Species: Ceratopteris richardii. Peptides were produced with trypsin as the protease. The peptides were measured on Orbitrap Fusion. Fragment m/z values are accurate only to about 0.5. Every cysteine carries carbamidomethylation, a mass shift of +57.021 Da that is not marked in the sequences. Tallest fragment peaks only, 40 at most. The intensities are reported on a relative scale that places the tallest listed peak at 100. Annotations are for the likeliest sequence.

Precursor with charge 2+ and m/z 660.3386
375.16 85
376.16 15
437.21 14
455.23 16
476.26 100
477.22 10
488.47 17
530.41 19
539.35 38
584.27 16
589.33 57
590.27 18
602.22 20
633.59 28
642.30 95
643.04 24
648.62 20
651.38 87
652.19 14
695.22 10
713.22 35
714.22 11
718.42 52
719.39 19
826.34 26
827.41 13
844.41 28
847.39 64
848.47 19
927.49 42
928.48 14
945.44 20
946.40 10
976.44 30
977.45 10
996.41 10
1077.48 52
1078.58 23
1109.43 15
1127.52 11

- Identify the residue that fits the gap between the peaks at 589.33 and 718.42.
  Between the peaks lies a gap of 129.09, matching glutamate (E), for which the residue mass is 129.04.

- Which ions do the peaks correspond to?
  y3: 375.16
y3 isotope: 376.16
b4-H2O: 455.23
y4: 476.26
y4 isotope: 477.22
y9-H2O 2+: 530.41
y9 2+: 539.35
b5-H2O: 584.27
y5: 589.33
y5 isotope: 590.27
b5: 602.22
precursor-H2O 2+: 651.38
b6-H2O: 713.22
b6-H2O isotope: 714.22
y6: 718.42
y6 isotope: 719.39
b7-H2O: 826.34
b7-H2O isotope: 827.41
b7: 844.41
y7: 847.39
y7 isotope: 848.47
b8-H2O: 927.49
b8-H2O isotope: 928.48
b8: 945.44
b8 isotope: 946.40
y8: 976.44
y8 isotope: 977.45
y9: 1077.48
y9 isotope: 1078.58
b10-H2O: 1127.52

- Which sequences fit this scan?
  - ELTEEELTSIR, firm, 99%

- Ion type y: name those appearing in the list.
  y3, y4, y5, y6, y7, y8 and y9.

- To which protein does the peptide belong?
  30S ribosomal protein S13, chloroplastic (KP509_05G059300, A0A8T2UUS1), residues 85 to 95.

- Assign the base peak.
  It is y4 at m/z 476.26: the last 4 residues (TSIR), charge 1+.